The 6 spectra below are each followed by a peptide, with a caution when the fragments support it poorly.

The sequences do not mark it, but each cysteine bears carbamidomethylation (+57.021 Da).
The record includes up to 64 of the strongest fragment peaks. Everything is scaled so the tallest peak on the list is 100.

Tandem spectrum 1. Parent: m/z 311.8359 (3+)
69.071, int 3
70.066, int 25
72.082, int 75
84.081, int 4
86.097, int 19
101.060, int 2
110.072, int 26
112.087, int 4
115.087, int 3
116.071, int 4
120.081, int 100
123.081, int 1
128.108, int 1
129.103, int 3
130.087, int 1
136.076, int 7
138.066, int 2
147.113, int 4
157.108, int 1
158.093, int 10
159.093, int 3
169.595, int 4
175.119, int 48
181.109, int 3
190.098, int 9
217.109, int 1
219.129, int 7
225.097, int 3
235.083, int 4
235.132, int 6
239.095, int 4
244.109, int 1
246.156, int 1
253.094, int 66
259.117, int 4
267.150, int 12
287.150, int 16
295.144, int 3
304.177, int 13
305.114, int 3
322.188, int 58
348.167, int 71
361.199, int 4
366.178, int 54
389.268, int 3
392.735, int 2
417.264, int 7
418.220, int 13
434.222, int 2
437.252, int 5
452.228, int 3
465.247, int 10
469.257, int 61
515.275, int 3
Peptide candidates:
* HDLVFFR (confidence 0.98)
Intensity explained: 81%
Backbone bonds with an ion: 5 of 6
Protein match: Clathrin heavy chain (SMACR_05963, A0A8S8ZQY1)
Explained peaks:
69.071, int 3 <?>
70.066, int 25 <?>
72.082, int 75 <V immonium>
84.081, int 4 <?>
86.097, int 19 <L/I immonium>
101.060, int 2 <?>
110.072, int 26 <H immonium>
112.087, int 4 <R-NH3 immonium>
115.087, int 3 <?>
116.071, int 4 <?>
120.081, int 100 <F immonium>
123.081, int 1 <?>
128.108, int 1 <?>
129.103, int 3 <?>
130.087, int 1 <?>
136.076, int 7 <?>
138.066, int 2 <?>
147.113, int 4 <?>
157.108, int 1 <y(1)-H2O+>
158.093, int 10 <y(1)-NH3+>
159.093, int 3 <?>
169.595, int 4 <?>
175.119, int 48 <y(1)+>
181.109, int 3 <?>
190.098, int 9 <?>
217.109, int 1 <?>
219.129, int 7 <?>
225.097, int 3 <a(2)+>
235.083, int 4 <b(2)-H2O+>
235.132, int 6 <y(3)++>
239.095, int 4 <?>
244.109, int 1 <?>
246.156, int 1 <?>
253.094, int 66 <b(2)+>
259.117, int 4 <?>
267.150, int 12 <int(FF-CO)>
287.150, int 16 <?>
295.144, int 3 <int(FF)>
304.177, int 13 <y(2)-H2O+>
305.114, int 3 <?>
322.188, int 58 <y(2)+>
348.167, int 71 <b(3)-H2O+>
361.199, int 4 <?>
366.178, int 54 <b(3)+>
389.268, int 3 <?>
392.735, int 2 <?>
417.264, int 7 <?>
418.220, int 13 <?>
434.222, int 2 <?>
437.252, int 5 <a(4)+>
452.228, int 3 <y(3)-NH3+>
465.247, int 10 <b(4)+>
469.257, int 61 <y(3)+>
515.275, int 3 <?>

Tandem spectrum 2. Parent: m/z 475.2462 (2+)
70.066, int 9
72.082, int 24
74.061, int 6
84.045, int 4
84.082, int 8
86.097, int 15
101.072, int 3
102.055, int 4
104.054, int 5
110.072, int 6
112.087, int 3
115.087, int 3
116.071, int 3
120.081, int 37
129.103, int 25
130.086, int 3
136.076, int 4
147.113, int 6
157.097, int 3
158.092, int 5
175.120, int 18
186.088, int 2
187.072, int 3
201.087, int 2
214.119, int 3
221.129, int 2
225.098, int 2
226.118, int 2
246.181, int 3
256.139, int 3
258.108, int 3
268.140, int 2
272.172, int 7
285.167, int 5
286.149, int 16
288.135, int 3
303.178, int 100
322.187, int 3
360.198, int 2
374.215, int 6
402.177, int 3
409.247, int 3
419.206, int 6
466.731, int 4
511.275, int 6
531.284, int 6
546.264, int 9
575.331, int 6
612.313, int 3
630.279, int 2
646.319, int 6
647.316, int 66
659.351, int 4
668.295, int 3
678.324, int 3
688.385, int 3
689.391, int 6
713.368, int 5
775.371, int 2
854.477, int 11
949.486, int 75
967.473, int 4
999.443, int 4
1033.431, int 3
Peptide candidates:
* FRDLDQR (confidence 0.80)
Explained peaks:
70.066, int 9 <?>
72.082, int 24 <?>
74.061, int 6 <?>
84.045, int 4 <Q-NH3 immonium>
84.082, int 8 <?>
86.097, int 15 <L/I immonium>
101.072, int 3 <Q immonium>
102.055, int 4 <?>
104.054, int 5 <?>
110.072, int 6 <?>
112.087, int 3 <R-NH3 immonium>
115.087, int 3 <?>
116.071, int 3 <?>
120.081, int 37 <F immonium>
129.103, int 25 <?>
130.086, int 3 <?>
136.076, int 4 <?>
147.113, int 6 <?>
157.097, int 3 <?>
158.092, int 5 <y(1)-NH3+>
175.120, int 18 <y(1)+>
186.088, int 2 <?>
187.072, int 3 <?>
201.087, int 2 <?>
214.119, int 3 <?>
221.129, int 2 <?>
225.098, int 2 <?>
226.118, int 2 <?>
246.181, int 3 <?>
256.139, int 3 <?>
258.108, int 3 <?>
268.140, int 2 <?>
272.172, int 7 <?>
285.167, int 5 <y(2)-H2O+>
286.149, int 16 <y(2)-NH3+>
288.135, int 3 <?>
303.178, int 100 <y(2)+>
322.187, int 3 <?>
360.198, int 2 <?>
374.215, int 6 <?>
402.177, int 3 <b(3)-NH3+>
409.247, int 3 <?>
419.206, int 6 <b(3)+>
466.731, int 4 <precursor-NH3++>
511.275, int 6 <?>
531.284, int 6 <y(4)+>
546.264, int 9 <?>
575.331, int 6 <?>
612.313, int 3 <?>
630.279, int 2 <b(5)-NH3+>
646.319, int 6 <y(5)+>
647.316, int 66 <b(5)+>
659.351, int 4 <?>
668.295, int 3 <?>
678.324, int 3 <?>
688.385, int 3 <?>
689.391, int 6 <?>
713.368, int 5 <?>
775.371, int 2 <b(6)+>
854.477, int 11 <?>
949.486, int 75 <precursor+>
967.473, int 4 <?>
999.443, int 4 <?>
1033.431, int 3 <?>

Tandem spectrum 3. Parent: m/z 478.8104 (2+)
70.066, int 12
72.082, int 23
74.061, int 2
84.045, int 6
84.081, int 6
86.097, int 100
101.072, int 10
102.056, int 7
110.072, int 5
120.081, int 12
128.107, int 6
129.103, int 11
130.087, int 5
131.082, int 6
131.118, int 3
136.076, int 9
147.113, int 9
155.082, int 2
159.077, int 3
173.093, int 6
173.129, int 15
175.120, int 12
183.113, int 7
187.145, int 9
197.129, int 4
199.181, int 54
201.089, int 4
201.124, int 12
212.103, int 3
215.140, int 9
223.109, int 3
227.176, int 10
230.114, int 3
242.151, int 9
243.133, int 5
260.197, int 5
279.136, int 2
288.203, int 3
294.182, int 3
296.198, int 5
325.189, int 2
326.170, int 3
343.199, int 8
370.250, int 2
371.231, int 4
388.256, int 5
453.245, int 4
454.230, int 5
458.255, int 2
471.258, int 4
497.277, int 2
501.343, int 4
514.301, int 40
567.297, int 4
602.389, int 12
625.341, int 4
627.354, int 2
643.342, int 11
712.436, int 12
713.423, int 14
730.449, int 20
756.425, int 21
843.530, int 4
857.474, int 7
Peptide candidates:
* IIQTLQIK (confidence 0.99)
Intensity explained: 56%
Backbone bonds with an ion: 7 of 7
Protein match: CAP-Gly domain-containing protein (SMACR_07211, A0A8S8ZTB6)
Explained peaks:
70.066, int 12 <?>
72.082, int 23 <?>
74.061, int 2 <T immonium>
84.045, int 6 <Q-NH3 immonium>
84.081, int 6 <K-NH3 immonium>
86.097, int 100 <L/I immonium>
101.072, int 10 <Q immonium>
102.056, int 7 <?>
110.072, int 5 <?>
120.081, int 12 <?>
128.107, int 6 <?>
129.103, int 11 <y(1)-H2O+>
130.087, int 5 <y(1)-NH3+>
131.082, int 6 <?>
131.118, int 3 <?>
136.076, int 9 <?>
147.113, int 9 <y(1)+>
155.082, int 2 <?>
159.077, int 3 <?>
173.093, int 6 <?>
173.129, int 15 <?>
175.120, int 12 <?>
183.113, int 7 <?>
187.145, int 9 <int(TL-CO)>
197.129, int 4 <int(TL-H2O)>
199.181, int 54 <a(2)+>
201.089, int 4 <?>
201.124, int 12 <?>
212.103, int 3 <int(QT-H2O)>
215.140, int 9 <int(TL)>
223.109, int 3 <?>
227.176, int 10 <b(2)+>
230.114, int 3 <int(QT)>
242.151, int 9 <int(IQ)>
243.133, int 5 <?>
260.197, int 5 <y(2)+>
279.136, int 2 <?>
288.203, int 3 <?>
294.182, int 3 <?>
296.198, int 5 <?>
325.189, int 2 <int(IQT-H2O)>
326.170, int 3 <?>
343.199, int 8 <int(IQT)>
370.250, int 2 <?>
371.231, int 4 <y(3)-NH3+>
388.256, int 5 <y(3)+>
453.245, int 4 <?>
454.230, int 5 <?>
458.255, int 2 <?>
471.258, int 4 <int(QTLQ)>
497.277, int 2 <?>
501.343, int 4 <y(4)+>
514.301, int 40 <?>
567.297, int 4 <?>
602.389, int 12 <y(5)+>
625.341, int 4 <?>
627.354, int 2 <?>
643.342, int 11 <?>
712.436, int 12 <y(6)-H2O+>
713.423, int 14 <y(6)-NH3+>
730.449, int 20 <y(6)+>
756.425, int 21 <?>
843.530, int 4 <y(7)+>
857.474, int 7 <?>

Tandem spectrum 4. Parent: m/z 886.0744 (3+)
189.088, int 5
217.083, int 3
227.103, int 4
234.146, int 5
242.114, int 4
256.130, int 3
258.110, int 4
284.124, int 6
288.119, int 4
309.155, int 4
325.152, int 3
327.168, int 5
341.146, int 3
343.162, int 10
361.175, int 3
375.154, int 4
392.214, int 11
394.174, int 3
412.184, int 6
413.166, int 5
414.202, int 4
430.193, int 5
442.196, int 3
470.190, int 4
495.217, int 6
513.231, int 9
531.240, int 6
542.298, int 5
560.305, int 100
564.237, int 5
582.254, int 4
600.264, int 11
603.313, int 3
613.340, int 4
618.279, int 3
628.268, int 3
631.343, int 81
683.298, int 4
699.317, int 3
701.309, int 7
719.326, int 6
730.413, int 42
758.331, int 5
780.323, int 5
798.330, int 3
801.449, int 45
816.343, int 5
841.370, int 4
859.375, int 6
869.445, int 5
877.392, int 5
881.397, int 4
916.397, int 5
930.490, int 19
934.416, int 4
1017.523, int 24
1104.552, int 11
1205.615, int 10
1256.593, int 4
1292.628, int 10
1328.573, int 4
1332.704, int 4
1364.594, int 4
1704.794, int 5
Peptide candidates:
* ATSTSTSTGTGPEGESTSSEAVAPASASK (confidence 0.99)
Intensity explained: 78%
Backbone bonds with an ion: 13 of 28
Protein match: Dynein light chain (SMACR_06309, A0A8S9A3J0)
Explained peaks:
189.088, int 5 <int(TS)>
217.083, int 3 <int(ES)>
227.103, int 4 <int(PE)>
234.146, int 5 <y(2)+>
242.114, int 4 <b(3)-H2O+>
256.130, int 3 <int(TGP)>
258.110, int 4 <?>
284.124, int 6 <int(GPE)>
288.119, int 4 <int(SEA)>
309.155, int 4 <?>
325.152, int 3 <?>
327.168, int 5 <int(APAS)>
341.146, int 3 <int(GPEG)>
343.162, int 10 <b(4)-H2O+>
361.175, int 3 <b(4)+>
375.154, int 4 <int(GEST)>
392.214, int 11 <y(4)+>
394.174, int 3 <?>
412.184, int 6 <?>
413.166, int 5 <int(PEGE)>
414.202, int 4 <int(PASAS)>
430.193, int 5 <b(5)-H2O+>
442.196, int 3 <?>
470.190, int 4 <?>
495.217, int 6 <?>
513.231, int 9 <?>
531.240, int 6 <b(6)-H2O+>
542.298, int 5 <y(6)-H2O+>
560.305, int 100 <y(6)+>
564.237, int 5 <?>
582.254, int 4 <?>
600.264, int 11 <?>
603.313, int 3 <y(13)++>
613.340, int 4 <y(7)-H2O+>
618.279, int 3 <b(7)-H2O+>
628.268, int 3 <?>
631.343, int 81 <y(7)+>
683.298, int 4 <?>
699.317, int 3 <?>
701.309, int 7 <?>
719.326, int 6 <b(8)-H2O+>
730.413, int 42 <y(8)+>
758.331, int 5 <?>
780.323, int 5 <?>
798.330, int 3 <?>
801.449, int 45 <y(9)+>
816.343, int 5 <?>
841.370, int 4 <?>
859.375, int 6 <?>
869.445, int 5 <?>
877.392, int 5 <b(10)-H2O+>
881.397, int 4 <?>
916.397, int 5 <?>
930.490, int 19 <y(10)+>
934.416, int 4 <b(11)-H2O+>
1017.523, int 24 <y(11)+>
1104.552, int 11 <y(12)+>
1205.615, int 10 <y(13)+>
1256.593, int 4 <?>
1292.628, int 10 <y(14)+>
1328.573, int 4 <?>
1332.704, int 4 <?>
1364.594, int 4 <b(15)+>
1704.794, int 5 <y(18)+>

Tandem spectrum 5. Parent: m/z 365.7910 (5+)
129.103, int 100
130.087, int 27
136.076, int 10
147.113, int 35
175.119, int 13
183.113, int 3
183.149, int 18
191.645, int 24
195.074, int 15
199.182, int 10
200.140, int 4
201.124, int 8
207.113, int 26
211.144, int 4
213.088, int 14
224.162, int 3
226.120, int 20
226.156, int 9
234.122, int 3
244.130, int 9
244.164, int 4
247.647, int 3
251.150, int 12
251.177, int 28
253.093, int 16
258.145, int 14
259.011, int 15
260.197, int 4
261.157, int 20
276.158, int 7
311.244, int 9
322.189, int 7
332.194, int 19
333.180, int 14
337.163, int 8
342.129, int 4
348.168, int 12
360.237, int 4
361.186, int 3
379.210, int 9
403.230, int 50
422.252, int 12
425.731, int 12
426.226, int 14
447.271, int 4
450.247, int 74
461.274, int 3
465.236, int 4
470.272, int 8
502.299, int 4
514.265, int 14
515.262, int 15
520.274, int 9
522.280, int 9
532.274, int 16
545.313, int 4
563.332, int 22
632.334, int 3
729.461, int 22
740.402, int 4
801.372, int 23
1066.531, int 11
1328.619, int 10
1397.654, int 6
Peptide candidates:
* AKPLSFDHKPQNEGEK (confidence 0.99)
Intensity explained: 28%
Backbone bonds with an ion: 8 of 15
Protein match: Protein phosphatase 2C homolog 2 (SMACR_06516, A0A8S8ZGC1)
Explained peaks:
129.103, int 100 <y(1)-H2O+>
130.087, int 27 <y(1)-NH3+>
136.076, int 10 <?>
147.113, int 35 <y(1)+>
175.119, int 13 <?>
183.113, int 3 <b(2)-NH3+>
183.149, int 18 <?>
191.645, int 24 <?>
195.074, int 15 <?>
199.182, int 10 <?>
200.140, int 4 <b(2)+>
201.124, int 8 <?>
207.113, int 26 <?>
211.144, int 4 <?>
213.088, int 14 <?>
224.162, int 3 <?>
226.120, int 20 <?>
226.156, int 9 <?>
234.122, int 3 <?>
244.130, int 9 <?>
244.164, int 4 <?>
247.647, int 3 <?>
251.150, int 12 <?>
251.177, int 28 <?>
253.093, int 16 <?>
258.145, int 14 <y(2)-H2O+>
259.011, int 15 <?>
260.197, int 4 <?>
261.157, int 20 <?>
276.158, int 7 <y(2)+>
311.244, int 9 <?>
322.189, int 7 <?>
332.194, int 19 <?>
333.180, int 14 <y(3)+>
337.163, int 8 <?>
342.129, int 4 <?>
348.168, int 12 <?>
360.237, int 4 <?>
361.186, int 3 <?>
379.210, int 9 <?>
403.230, int 50 <?>
422.252, int 12 <?>
425.731, int 12 <?>
426.226, int 14 <?>
447.271, int 4 <?>
450.247, int 74 <?>
461.274, int 3 <?>
465.236, int 4 <y(8)++>
470.272, int 8 <?>
502.299, int 4 <?>
514.265, int 14 <?>
515.262, int 15 <?>
520.274, int 9 <?>
522.280, int 9 <?>
532.274, int 16 <?>
545.313, int 4 <?>
563.332, int 22 <?>
632.334, int 3 <?>
729.461, int 22 <?>
740.402, int 4 <?>
801.372, int 23 <y(7)+>
1066.531, int 11 <y(9)+>
1328.619, int 10 <y(11)+>
1397.654, int 6 <y(12)-H2O+>

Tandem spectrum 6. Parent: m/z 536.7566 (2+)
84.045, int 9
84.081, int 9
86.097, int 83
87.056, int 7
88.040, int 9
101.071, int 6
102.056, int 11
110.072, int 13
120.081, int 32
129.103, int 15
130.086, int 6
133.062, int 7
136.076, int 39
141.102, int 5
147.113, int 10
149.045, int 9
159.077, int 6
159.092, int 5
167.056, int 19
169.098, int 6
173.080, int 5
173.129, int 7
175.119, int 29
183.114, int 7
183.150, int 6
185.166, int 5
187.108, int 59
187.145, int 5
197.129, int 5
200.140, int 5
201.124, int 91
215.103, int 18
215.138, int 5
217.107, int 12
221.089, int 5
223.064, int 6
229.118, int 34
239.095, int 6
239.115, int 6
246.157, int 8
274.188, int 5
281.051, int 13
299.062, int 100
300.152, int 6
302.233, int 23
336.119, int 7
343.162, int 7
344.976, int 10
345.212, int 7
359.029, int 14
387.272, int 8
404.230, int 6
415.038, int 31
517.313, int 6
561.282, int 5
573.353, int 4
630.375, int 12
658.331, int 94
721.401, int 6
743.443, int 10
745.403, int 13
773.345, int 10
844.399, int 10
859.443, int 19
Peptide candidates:
* DLADPWEAR (confidence 0.98)
Intensity explained: 37%
Backbone bonds with an ion: 6 of 8
Protein match: eIF-2-alpha kinase activator GCN1 (SMACR_07644, A0A8S8ZWV6)
Explained peaks:
84.045, int 9 <E-H2O immonium>
84.081, int 9 <?>
86.097, int 83 <L/I immonium>
87.056, int 7 <?>
88.040, int 9 <a(1)+>
101.071, int 6 <?>
102.056, int 11 <E immonium>
110.072, int 13 <?>
120.081, int 32 <?>
129.103, int 15 <?>
130.086, int 6 <?>
133.062, int 7 <?>
136.076, int 39 <?>
141.102, int 5 <?>
147.113, int 10 <?>
149.045, int 9 <?>
159.077, int 6 <?>
159.092, int 5 <W immonium>
167.056, int 19 <?>
169.098, int 6 <?>
173.080, int 5 <?>
173.129, int 7 <?>
175.119, int 29 <y(1)+>
183.114, int 7 <?>
183.150, int 6 <?>
185.166, int 5 <?>
187.108, int 59 <?>
187.145, int 5 <?>
197.129, int 5 <?>
200.140, int 5 <?>
201.124, int 91 <a(2)+>
215.103, int 18 <?>
215.138, int 5 <?>
217.107, int 12 <?>
221.089, int 5 <?>
223.064, int 6 <?>
229.118, int 34 <b(2)+>
239.095, int 6 <?>
239.115, int 6 <?>
246.157, int 8 <y(2)+>
274.188, int 5 <?>
281.051, int 13 <?>
299.062, int 100 <?>
300.152, int 6 <b(3)+>
302.233, int 23 <?>
336.119, int 7 <?>
343.162, int 7 <?>
344.976, int 10 <?>
345.212, int 7 <?>
359.029, int 14 <?>
387.272, int 8 <?>
404.230, int 6 <?>
415.038, int 31 <?>
517.313, int 6 <?>
561.282, int 5 <y(4)+>
573.353, int 4 <?>
630.375, int 12 <?>
658.331, int 94 <y(5)+>
721.401, int 6 <?>
743.443, int 10 <?>
745.403, int 13 <?>
773.345, int 10 <?>
844.399, int 10 <y(7)+>
859.443, int 19 <?>

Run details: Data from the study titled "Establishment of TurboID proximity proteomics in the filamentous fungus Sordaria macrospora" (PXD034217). The analysed material came from Sordaria macrospora. enzyme=trypsin. Spectrometer: Q Exactive HF. Fragments with a clear isotope pattern were recalculated as singly charged ions.